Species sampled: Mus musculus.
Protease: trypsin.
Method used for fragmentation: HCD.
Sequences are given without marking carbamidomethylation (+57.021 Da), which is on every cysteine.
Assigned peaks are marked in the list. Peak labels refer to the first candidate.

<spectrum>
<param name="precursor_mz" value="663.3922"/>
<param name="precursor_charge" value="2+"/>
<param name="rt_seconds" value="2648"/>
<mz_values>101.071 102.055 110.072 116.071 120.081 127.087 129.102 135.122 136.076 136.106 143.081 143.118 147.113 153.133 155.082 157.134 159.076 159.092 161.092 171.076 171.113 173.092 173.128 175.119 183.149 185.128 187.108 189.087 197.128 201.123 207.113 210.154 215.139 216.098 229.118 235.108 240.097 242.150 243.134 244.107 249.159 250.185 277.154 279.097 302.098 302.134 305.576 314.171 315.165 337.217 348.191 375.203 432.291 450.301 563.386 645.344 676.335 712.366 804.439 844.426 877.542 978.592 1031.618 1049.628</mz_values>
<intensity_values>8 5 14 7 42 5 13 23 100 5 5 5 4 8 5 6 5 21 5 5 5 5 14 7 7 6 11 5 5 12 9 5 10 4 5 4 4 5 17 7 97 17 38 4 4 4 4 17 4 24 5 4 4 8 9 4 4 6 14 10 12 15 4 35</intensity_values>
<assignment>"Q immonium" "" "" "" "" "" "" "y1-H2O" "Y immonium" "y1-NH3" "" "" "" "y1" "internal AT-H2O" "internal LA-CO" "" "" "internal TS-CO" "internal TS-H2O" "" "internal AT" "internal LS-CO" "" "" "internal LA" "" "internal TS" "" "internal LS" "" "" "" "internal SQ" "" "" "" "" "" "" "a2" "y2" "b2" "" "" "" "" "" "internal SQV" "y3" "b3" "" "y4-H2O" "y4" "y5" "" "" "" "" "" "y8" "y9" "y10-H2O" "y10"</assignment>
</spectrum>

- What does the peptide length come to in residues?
  12 amino acid residues.

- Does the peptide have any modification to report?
  Yes; a heavy SILAC label on K12.

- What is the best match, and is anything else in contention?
  YLATSQVLLSPK(+6), probability 99%